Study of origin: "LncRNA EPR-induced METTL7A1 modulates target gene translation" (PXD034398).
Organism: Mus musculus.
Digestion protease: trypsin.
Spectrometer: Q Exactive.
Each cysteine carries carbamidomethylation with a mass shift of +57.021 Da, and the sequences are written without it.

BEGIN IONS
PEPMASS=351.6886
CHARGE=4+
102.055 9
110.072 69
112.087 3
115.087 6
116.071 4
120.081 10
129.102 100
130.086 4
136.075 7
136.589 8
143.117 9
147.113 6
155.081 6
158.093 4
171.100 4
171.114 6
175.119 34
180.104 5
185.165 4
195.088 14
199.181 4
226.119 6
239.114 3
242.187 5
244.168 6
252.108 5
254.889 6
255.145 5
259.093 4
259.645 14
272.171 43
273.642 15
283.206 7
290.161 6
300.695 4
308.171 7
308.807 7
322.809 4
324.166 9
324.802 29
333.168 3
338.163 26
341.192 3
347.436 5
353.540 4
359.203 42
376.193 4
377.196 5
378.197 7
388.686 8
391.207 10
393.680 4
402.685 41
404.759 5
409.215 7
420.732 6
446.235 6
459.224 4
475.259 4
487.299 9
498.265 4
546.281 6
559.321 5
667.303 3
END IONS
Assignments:
  102.06 Imm-E
  110.07 Imm-H
  112.09 Imm-R-NH3
  136.59 y2^2
  143.12 int(GL-CO)
  158.09 y1-NH3
  171.10 y3-H2O^2
  171.11 int(GL)
  175.12 y1
  180.10 y3^2
  195.09 b2
  239.11 int(TH)
  242.19 int(LK)
  255.15 y2-NH3
  259.09 int(EE)
  272.17 y2
  273.64 b5^2
  290.16 b3-H2O
  300.70 y5^2
  308.17 b3
  338.16 b6^2
  341.19 y3-H2O
  347.44 precursor-NH3^4
  359.20 y3
  378.20 b10^3
  391.21 b4-H2O
  393.68 b7-H2O^2
  402.69 b7^2
  409.22 b4
  420.73 y7-H2O^2
  459.22 b8^2
  487.30 y4
  498.27 y8^2
  546.28 b5
Hits:
  HGLTHEELKSPR	99%
PTMs: none
Calculated mass: 1402.7317 Da
Explained intensity: 60%
Backbone bonds with an ion: 10 of 11
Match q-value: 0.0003
Protein match: Thyroid hormone receptor-associated protein 3 (Thrap3, Q569Z6)
Residues: 686-697
Neutral mass: 1402.725 Da